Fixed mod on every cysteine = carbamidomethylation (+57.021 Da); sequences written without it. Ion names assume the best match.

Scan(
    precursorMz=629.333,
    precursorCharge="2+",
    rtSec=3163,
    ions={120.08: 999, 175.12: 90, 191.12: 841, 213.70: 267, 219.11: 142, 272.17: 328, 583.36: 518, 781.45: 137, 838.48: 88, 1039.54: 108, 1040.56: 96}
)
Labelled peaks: 175.12 (y1); 272.17 (y2); 583.36 (y5); 781.45 (y7); 838.48 (y8); 1039.54 (y11); 219.11 (b2); 191.12 (a2); 120.08 (imm F)
Best candidate: AFSGGGPTPLTPR
Match confidence: 0.99
Competing matches: n/a
Modifications: none; Matched intensity: 90%

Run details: Sample origin: Microbacterium sp. LEw-1055. Experimental condition: strain: Viu22. Proteolysis was carried out with trypsin. Acquisition was done on Q Exactive HF.